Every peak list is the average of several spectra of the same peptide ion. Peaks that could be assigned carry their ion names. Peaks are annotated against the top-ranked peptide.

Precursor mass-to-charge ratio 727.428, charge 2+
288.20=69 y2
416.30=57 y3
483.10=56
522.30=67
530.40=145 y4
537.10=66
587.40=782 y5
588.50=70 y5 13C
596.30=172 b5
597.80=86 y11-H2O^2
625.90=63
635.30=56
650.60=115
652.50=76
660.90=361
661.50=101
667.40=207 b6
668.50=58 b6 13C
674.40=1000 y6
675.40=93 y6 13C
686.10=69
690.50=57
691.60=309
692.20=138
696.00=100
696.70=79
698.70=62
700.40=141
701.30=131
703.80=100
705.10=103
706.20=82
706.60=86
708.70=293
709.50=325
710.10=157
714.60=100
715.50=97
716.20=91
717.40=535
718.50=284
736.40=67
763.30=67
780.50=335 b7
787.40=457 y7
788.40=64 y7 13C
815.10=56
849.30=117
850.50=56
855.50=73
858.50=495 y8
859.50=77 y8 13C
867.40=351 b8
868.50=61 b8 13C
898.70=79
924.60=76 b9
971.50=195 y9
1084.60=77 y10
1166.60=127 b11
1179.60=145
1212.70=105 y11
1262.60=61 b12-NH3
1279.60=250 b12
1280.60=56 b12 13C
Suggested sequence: LQQLLALSGNQIR
Assignment confidence: firm, 99%
Competing matches: none in contention
PTMs: none; Elemental formula: C63H112N20O19; Bonds covered: 11 of 12; From protein: Protein transport protein sec23-2 (sec232, O94672); Protein positions: 194-206

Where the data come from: Sample origin: Schizosaccharomyces pombe. The experiment used CID for fragmentation. Fragment tolerance: 0.5 m/z.